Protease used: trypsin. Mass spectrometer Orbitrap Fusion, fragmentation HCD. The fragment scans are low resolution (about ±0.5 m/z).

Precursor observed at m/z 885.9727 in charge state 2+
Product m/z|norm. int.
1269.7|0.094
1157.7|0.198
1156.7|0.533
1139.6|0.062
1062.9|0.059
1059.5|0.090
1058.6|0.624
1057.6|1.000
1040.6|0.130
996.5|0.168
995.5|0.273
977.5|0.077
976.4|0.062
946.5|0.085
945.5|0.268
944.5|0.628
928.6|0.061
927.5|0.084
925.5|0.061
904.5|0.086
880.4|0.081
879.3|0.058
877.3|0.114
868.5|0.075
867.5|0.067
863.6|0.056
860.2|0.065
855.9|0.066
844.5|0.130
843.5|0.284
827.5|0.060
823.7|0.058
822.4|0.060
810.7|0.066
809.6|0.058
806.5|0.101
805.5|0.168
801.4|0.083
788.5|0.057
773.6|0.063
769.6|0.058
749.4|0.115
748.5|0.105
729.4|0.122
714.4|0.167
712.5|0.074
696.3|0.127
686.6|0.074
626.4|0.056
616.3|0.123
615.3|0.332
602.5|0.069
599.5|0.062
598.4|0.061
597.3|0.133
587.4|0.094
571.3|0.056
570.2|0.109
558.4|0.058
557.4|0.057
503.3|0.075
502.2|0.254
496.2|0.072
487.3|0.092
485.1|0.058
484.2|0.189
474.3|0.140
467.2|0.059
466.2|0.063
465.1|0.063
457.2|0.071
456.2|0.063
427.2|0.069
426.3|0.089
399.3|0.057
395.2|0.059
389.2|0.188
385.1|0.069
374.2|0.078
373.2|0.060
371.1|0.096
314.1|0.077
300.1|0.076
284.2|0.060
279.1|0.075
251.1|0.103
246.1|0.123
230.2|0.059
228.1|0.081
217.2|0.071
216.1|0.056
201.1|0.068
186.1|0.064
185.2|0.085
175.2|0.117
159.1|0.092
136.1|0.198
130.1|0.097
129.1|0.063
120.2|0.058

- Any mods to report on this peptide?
  No reportable modification.

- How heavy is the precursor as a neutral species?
  (m/z − 1.00728) × 2 = 1769.931 Da.

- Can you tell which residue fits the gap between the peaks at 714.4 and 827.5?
  A difference of 113.1 is observed; it matches leucine or isoleucine (L/I), residue mass 113.1.

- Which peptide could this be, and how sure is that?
  DSEGLLVLTNNGALQAR
How sure: almost certain, 99%

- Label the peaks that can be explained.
  1057.6  y10
944.5  y9
1058.6  y10+i
1156.7  y11
615.3  b6 or y6
843.5  y8
945.5  y9+i
502.2  b5
1157.7  y11+i
484.2  b5-H2O
389.2  b4
714.4  b7
474.3  a5
597.3  b6-H2O
844.5  y8+i
1040.6  y10-NH3
696.3  b7-H2O
246.1  y2
729.4  y7
175.2  y1
877.3  precursor-H2O^2
371.1  b4-H2O
587.4  a6
1269.7  y12
487.3  y4
185.2  b2-H2O
927.5  y9-NH3
228.1  y2-H2O
374.2  y3
314.1  b3-H2O
503.3  b5+i
712.5  y7-NH3
827.5  b8
558.4  y5
485.1  b5-H2O+i

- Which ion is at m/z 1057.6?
  m/z 1057.6 is assigned as y10, that is, the last 10 residues (LTNNGALQAR), charge 1+.

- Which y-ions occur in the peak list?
  y1, y2, y3, y4, y5, y7, y8, y9, y10, y11 and y12.

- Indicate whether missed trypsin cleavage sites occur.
  It has none.